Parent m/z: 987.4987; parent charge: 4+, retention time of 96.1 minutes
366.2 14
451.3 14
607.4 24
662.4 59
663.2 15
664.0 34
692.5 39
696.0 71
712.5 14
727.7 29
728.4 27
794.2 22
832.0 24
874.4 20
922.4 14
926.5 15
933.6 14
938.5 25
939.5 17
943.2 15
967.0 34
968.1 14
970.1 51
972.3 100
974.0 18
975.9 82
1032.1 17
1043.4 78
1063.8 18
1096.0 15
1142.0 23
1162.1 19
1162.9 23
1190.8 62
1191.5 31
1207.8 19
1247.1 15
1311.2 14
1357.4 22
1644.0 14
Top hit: [TMTpro]-FGQAATM[Oxidation]EGIGAIGGT[Phospho]PPAFNRPAPGAEFAPNK[TMTpro]
Estimated probability: 0.90
Competing matches: [TMTpro]-INC[Carbamidomethyl]PHC[Carbamidomethyl]PRVFPWAS[Phospho]SLQRHMLTHTGQK[TMTpro] (0.05)
PTMs: a TMTpro tag on the N-terminus, oxidation on M7, phosphorylation on T16 and a TMTpro tag on K33 | Formula: C161[13C]14H271N42[15N]4O53PS | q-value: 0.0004 | Organism: Mus musculus | Observed mass: 3945.966 Da | Residues whose order the peaks leave open: F1-G9, G15-T16, P17-A24, P25-A30, P31-N32
Explained peaks, taking the likeliest candidate:
y17++: 1043.4
y17+++: 696.0
y20++: 1190.8
y3: 662.4
b11++: 692.5
b9++: 607.4
y21+++: 832.0
y20+++: 794.2
b24++: 1357.4
y23+++: 874.4
y19++: 1162.1
y3 isotope: 663.2
y21++: 1247.1
y1: 451.3
y23++: 1311.2

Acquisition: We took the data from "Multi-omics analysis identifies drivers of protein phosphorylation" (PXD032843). Derived from Mus musculus. Sample details: strain: Collaborative Cross strains (mixed in multiplex); material: kidney; treatment: fasted 6 hours; extract: Fe-NTA phosphopeptide enrichment; multiplexed samples: male and female mice of 58 Collaborative Cross strains plus pooled reference. The peptides come from proteins digested with trypsin. Fragmentation technique: CID. Fragments were measured at unit resolution, so match them within 0.5 m/z.